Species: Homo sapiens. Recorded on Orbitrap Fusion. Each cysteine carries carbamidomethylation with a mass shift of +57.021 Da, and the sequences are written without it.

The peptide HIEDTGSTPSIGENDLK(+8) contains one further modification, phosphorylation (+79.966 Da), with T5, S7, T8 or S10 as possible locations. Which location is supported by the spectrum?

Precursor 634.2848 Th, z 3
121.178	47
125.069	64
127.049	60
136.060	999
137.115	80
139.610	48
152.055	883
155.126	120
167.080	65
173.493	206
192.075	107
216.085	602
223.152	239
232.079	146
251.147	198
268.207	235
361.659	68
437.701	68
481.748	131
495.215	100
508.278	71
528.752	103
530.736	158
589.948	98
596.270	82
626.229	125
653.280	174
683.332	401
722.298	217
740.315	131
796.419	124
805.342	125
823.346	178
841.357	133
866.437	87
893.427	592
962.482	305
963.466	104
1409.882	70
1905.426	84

When tested against y9++ at 530.736 and b8 at 841.357, the placement at S10 holds and the placement at T8 does not. What is seen for y9++ at 530.736, b7 at 740.315 and b8 at 841.357 fits S10 and does not fit S7. With the modification on S10 there is a fit to y9++ at 530.736, b6 at 653.280 and b8 at 841.357; with it on T5 there is not. S10 is the site: HIEDTGSTPS(ph)IGENDLK(+8).

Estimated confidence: 99%
Peaks accounted for: 155.126 is y1; 268.207 is y2; 683.332 is y6; 796.419 is y7; 530.736 is y9++; 251.147 is b2; 495.215 is b4; 596.270 is b5; 653.280 is b6; 740.315 is b7; 841.357 is b8; 137.115 is y1-H2O; 962.482 is y9-H3PO4; 481.748 is y9-H3PO4++; 722.298 is b7-H2O; 361.659 is b7-H2O++; 823.346 is b8-H2O; 223.152 is a2